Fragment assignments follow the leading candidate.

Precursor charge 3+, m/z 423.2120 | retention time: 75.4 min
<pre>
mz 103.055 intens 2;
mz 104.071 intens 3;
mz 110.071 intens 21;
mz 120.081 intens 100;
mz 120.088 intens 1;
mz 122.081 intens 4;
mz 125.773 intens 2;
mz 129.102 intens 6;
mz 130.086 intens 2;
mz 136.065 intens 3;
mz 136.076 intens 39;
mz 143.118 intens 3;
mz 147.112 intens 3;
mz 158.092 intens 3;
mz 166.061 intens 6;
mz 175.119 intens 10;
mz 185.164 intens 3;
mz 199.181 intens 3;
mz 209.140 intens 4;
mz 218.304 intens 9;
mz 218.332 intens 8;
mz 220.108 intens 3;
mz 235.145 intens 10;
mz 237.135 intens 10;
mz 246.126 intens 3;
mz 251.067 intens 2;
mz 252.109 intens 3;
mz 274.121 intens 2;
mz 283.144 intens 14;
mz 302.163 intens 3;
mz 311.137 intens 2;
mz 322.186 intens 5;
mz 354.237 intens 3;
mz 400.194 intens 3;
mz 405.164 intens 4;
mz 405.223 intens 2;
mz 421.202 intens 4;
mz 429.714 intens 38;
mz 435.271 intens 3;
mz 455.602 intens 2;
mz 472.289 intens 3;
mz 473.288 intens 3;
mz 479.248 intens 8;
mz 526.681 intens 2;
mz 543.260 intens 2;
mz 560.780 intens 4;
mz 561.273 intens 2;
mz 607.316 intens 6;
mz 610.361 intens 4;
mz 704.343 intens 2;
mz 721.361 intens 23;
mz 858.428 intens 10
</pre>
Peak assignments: 120.081: immonium F | 136.076: immonium Y | 429.714: y6^2 | 721.361: y5 | 110.071: immonium H | 283.144: a2 | 175.119: y1 | 237.135: int(VH) | 858.428: y6 | 479.248: y7^2 | 607.316: y4 | 322.186: y2 | 560.780: y8^2 | 209.140: int(VH-28) | 421.202: y6-17^2 | 400.194: int(YVH) | 158.092: y1-17 | 252.109: int(HN) | 435.271: y3 | 311.137: b2
Interpretation: FYVHND(+57.02)IFR 90%
Mods: carbamidomethylation on D6 | Elemental formula: C60H82N16O15 | Calculated monoisotopic mass: 1266.6146 Da | Protein: Ras GTPase-activating protein-binding protein 1 (G3BP1, Q13283) | Protein positions: 124-132 | Protein's organism: Homo sapiens

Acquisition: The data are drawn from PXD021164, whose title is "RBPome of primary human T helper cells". The sample analysed here came from Homo sapiens. Sample conditions: material: CD4+ T helper cells (TH0 culture); treatment: UV crosslinking; extract: oligo-dT RNA interactome capture eluate, RNase treated. Proteins were digested with trypsin. Acquired on Q Exactive HF with HCD.